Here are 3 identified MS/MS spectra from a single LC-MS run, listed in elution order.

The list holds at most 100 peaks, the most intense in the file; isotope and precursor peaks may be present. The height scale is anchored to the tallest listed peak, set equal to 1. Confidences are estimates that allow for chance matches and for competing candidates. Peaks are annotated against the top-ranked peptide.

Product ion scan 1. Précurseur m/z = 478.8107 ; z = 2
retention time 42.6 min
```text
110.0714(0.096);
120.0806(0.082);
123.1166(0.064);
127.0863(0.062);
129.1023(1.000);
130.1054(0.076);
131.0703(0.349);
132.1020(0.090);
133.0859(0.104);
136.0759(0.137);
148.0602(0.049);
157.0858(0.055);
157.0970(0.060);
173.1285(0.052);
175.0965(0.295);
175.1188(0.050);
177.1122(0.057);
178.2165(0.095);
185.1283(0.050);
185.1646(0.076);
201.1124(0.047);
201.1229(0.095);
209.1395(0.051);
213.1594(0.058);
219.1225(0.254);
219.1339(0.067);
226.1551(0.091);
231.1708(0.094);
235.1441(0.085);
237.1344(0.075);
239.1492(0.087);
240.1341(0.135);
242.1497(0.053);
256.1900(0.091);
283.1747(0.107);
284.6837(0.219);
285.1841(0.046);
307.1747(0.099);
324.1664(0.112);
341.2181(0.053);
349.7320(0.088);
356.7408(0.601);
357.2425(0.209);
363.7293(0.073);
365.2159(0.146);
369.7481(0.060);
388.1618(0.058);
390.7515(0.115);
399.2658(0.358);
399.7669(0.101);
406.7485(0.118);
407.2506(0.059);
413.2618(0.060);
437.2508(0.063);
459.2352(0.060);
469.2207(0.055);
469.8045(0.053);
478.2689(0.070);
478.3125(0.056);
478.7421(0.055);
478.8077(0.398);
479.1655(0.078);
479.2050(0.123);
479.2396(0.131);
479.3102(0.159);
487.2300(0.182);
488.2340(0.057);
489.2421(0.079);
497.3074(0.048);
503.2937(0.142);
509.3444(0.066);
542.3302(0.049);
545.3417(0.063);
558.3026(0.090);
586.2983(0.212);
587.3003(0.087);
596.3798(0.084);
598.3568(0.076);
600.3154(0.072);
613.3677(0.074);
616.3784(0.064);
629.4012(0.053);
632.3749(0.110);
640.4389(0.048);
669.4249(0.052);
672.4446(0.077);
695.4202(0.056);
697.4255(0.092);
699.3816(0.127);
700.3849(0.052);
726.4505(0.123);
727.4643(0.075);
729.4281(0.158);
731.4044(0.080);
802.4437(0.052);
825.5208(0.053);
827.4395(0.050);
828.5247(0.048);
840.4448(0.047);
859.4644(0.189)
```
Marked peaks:
- 132.10: y1
- 231.17: y2
- 640.44: y6
- 828.52: y8
- 542.33: b5
- 613.37: b6
- 726.45: b7
- 363.73: b7++
- 825.52: b8
- 413.26: b8++
- 213.16: y2-H2O
- 469.80: precursor-H2O++
- 478.81: precursor++
Sequence: KTSPKALVI
Estimated probability: 85%

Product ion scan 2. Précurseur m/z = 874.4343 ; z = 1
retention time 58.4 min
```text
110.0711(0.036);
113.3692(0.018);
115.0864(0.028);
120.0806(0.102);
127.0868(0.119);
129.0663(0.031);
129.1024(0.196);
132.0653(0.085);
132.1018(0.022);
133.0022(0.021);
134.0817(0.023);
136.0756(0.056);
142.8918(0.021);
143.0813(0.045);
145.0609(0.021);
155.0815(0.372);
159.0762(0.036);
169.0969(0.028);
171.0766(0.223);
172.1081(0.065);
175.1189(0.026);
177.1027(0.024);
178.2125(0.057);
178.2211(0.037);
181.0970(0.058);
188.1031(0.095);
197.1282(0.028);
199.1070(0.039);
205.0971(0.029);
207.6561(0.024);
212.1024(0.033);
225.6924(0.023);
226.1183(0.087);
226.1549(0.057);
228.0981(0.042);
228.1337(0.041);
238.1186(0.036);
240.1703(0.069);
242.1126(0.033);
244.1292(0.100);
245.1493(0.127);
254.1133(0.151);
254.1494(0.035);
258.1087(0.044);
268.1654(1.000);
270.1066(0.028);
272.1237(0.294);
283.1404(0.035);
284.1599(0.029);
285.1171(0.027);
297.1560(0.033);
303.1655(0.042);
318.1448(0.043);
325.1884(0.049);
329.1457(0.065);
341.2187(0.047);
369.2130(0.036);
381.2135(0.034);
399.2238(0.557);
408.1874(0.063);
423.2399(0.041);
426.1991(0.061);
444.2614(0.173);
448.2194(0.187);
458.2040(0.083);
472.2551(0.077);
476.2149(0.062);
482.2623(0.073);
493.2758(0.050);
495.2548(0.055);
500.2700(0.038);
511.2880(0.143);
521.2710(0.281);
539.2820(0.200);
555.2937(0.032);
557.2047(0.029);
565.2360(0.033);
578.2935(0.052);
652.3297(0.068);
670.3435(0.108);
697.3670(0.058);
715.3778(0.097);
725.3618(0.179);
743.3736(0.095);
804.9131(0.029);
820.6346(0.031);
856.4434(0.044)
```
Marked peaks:
- 132.10: y1
- 521.27: y4
- 578.29: y5
- 155.08: b2
- 226.12: b3
- 297.16: b4
- 127.09: a2
Sequence: GPAAGLEM(ox)L
Estimated probability: 90%

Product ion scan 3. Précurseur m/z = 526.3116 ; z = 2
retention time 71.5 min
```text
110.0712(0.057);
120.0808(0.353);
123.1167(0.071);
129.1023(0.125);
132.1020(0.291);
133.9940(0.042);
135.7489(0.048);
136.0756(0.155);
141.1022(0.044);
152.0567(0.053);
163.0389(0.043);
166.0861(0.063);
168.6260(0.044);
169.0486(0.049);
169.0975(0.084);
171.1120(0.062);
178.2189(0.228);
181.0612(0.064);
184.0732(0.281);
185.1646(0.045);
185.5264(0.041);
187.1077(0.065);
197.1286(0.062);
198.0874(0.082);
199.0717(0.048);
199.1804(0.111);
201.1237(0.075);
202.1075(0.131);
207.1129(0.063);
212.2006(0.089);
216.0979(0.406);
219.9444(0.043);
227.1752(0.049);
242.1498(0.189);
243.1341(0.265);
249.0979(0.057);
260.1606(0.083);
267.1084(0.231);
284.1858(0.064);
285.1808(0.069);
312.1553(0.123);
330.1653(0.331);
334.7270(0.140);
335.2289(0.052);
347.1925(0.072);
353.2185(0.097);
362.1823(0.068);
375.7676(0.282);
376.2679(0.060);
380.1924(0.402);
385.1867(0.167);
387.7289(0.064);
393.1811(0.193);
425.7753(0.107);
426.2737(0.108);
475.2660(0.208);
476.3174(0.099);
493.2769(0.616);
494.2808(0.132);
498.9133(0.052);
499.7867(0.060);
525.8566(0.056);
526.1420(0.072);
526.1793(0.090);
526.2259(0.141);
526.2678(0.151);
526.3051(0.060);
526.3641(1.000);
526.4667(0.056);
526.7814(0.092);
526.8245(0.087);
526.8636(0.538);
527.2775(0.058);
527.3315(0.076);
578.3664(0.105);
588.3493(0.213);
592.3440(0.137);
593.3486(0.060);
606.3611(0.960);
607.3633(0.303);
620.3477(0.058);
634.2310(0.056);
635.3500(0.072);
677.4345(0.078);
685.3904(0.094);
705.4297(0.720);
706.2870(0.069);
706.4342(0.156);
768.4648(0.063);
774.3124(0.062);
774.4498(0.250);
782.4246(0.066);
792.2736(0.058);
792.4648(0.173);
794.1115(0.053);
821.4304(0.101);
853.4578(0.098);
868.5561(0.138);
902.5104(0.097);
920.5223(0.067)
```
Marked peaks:
- 132.10: y1
- 260.16: y2
- 347.19: y3
- 267.11: b2
- 380.19: b3
- 493.28: b4
- 606.36: b5
- 705.43: b6
- 353.22: b6++
- 792.46: b7
- 920.52: b8
- 242.15: y2-H2O
- 243.13: y2-NH3
- 330.17: y3-NH3
- 249.10: b2-H2O
- 362.18: b3-H2O
- 475.27: b4-H2O
- 588.35: b5-H2O
- 774.45: b7-H2O
- 387.73: b7-H2O++
- 902.51: b8-H2O
- 578.37: a5
- 677.43: a6
- 169.10: int VS-H2O
- 187.11: int VS
- 198.09: int SQ-H2O
- 199.18: int LI-CO
- 216.10: int SQ
- 227.18: int LI
- 110.07: H immonium
- 494.28: b4 isotope
- 607.36: b5 isotope
- 706.43: b6 isotope
Sequence: EHLILVSQL
Estimated probability: 99%

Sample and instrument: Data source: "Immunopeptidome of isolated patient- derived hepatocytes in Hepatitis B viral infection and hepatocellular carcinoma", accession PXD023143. Derived from Homo sapiens. A protease was not used on the sample before the peptides were measured. The instrument was Orbitrap Fusion Lumos, and the fragmentation method was HCD.